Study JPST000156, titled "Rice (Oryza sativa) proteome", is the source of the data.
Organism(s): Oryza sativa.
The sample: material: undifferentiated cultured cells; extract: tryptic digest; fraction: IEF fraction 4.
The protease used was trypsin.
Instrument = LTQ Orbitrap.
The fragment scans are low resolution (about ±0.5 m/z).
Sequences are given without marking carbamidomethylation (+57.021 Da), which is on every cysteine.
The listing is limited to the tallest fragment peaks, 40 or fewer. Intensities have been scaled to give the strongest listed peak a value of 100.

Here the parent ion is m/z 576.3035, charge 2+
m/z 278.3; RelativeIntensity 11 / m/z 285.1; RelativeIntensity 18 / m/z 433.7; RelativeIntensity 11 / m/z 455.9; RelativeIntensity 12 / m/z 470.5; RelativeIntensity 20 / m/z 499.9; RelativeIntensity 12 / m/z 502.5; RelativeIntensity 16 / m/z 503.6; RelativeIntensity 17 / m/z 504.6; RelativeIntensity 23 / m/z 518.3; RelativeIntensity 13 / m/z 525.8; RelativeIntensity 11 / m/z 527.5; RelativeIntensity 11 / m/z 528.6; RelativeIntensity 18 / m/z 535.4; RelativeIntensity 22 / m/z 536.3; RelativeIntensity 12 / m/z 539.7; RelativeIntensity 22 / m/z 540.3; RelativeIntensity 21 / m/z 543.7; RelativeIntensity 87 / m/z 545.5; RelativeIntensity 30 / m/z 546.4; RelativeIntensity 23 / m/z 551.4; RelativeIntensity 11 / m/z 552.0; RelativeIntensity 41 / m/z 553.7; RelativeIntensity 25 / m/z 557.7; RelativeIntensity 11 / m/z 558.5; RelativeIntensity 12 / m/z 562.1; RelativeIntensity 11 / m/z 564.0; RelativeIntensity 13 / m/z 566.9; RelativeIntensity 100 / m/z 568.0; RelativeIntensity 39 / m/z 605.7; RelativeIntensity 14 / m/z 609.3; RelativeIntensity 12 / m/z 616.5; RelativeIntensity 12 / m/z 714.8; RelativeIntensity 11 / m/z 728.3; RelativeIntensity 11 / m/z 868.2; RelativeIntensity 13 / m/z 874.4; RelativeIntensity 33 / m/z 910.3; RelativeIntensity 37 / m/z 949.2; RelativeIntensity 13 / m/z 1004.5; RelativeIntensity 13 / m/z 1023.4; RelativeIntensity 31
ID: KIETATTEMK
Chance of being right: 95%
Close rivals: none found
Mods: none | Monoisotopic mass: 1150.5904 Da | Matched intensity: 28% | Bonds covered: 4 of 9 | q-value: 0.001 | Source protein: Os03g0708900 protein (Os03g0708900, A0A8J8YCV6) | Location: 320-329 | Protein's organism: Oryza sativa | Order not shown by the fragments: E3-A5, T6-E8, M9-K10
Ions assigned: 278.3 (y2), 609.3 (y5), 910.3 (y8), 455.9 (y8(2+)), 1023.4 (y9), 874.4 (b8), 728.3 (b7-NH3), 566.9 (parent-H2O(2+))